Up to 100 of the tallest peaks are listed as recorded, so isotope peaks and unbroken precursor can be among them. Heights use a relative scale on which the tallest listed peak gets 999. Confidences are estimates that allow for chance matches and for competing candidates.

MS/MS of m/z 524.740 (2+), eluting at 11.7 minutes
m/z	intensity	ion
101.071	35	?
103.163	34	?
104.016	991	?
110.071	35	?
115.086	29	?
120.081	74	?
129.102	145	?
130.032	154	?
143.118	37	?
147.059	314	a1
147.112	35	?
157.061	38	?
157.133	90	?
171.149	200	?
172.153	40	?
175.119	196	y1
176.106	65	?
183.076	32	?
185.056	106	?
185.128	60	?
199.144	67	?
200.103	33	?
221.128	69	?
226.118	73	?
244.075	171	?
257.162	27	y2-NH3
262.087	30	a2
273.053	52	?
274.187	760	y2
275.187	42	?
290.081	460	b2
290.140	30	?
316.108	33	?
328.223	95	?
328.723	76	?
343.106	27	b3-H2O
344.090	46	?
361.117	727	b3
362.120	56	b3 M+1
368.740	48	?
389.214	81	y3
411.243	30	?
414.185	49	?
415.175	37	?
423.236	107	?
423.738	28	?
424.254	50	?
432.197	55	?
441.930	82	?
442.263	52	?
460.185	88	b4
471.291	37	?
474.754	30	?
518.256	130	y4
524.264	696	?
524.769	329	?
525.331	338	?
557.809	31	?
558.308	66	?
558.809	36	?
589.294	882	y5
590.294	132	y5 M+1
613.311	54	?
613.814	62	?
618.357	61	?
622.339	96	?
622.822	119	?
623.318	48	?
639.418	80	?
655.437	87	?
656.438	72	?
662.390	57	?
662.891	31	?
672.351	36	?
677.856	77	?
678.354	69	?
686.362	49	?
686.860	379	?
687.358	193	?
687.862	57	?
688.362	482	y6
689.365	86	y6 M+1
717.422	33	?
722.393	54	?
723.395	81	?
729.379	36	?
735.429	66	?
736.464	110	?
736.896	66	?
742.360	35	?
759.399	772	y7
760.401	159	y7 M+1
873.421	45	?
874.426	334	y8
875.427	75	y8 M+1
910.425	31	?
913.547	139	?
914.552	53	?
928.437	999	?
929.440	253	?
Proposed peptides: {"C[+71.0371]DAVAEDVR": "very likely"}
Modified residues: propionamide on C1; Calculated mass: 1047.4655 Da; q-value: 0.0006; Measured neutral mass: 1047.465 Da; Order not shown by the fragments: none

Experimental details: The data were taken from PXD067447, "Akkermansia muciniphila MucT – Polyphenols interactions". Species: Akkermansia muciniphila ATCC BAA-835. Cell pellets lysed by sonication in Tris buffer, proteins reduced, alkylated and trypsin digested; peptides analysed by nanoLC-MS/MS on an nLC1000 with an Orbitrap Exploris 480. Experimental condition: strain: MucT (ATCC BAA-835); material: cells; medium: basal medium; treatment: vehicle control; time: 21 h. enzyme=trypsin. Mass spectrometer: Orbitrap Exploris 480. Fragmentation method: HCD.